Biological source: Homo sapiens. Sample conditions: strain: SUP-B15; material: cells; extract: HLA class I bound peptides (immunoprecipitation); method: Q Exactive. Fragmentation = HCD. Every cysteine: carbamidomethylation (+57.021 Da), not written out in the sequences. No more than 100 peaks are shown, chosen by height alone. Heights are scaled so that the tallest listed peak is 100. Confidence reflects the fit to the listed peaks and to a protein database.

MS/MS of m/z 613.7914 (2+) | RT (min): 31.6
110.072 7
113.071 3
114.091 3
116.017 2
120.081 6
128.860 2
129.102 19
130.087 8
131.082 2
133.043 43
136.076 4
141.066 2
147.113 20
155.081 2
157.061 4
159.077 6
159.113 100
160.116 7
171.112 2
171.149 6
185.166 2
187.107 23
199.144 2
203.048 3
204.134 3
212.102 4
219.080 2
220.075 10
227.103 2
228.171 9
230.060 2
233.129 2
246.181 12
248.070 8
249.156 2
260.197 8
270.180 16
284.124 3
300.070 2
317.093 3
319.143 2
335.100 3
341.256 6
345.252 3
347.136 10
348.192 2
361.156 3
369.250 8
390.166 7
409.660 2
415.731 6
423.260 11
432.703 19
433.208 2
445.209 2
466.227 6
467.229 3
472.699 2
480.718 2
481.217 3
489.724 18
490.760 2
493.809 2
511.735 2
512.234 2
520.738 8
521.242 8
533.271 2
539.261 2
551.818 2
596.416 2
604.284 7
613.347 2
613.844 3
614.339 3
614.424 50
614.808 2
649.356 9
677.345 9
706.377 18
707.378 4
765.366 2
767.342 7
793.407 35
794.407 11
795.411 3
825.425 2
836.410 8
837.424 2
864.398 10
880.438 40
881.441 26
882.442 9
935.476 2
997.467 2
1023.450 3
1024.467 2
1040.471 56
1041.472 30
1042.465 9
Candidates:
#1 SVCSSGPEYLK | 0.99
Molecular formula: C52H83N13O19S
Explained intensity: 63%
Fragment annotation:
y_1: 147.113
y_2: 260.197
y_3: 423.260
y_5: 649.356
y_6: 706.377
y_7: 793.407
y_8: 880.438
y_9: 1040.471
y_9²⁺: 520.738
b_2: 187.107
b_3: 347.136
y_1-H2O: 129.102
y_1-NH3: 130.087
y_9-NH3: 1023.450
y_9-H2O²⁺: 511.735
a_2: 159.113
a_3: 319.143
internal GP: 155.081
internal CS-CO: 220.075
internal PE: 227.103
internal CS-H2O: 230.060
internal CS: 248.070
internal GPE: 284.124
internal CSS-H2O: 317.093
internal CSS: 335.100
internal PEY: 390.166
imm(C(cam)): 133.043
imm(Y): 136.076
a_2+i: 160.116
y_9-H2O²⁺+i: 512.234
y_9²⁺+i: 521.242
y_6+i: 707.378
y_7+i: 794.407
y_7+2i: 795.411
y_8+i: 881.441
y_8+2i: 882.442
y_9+i: 1041.472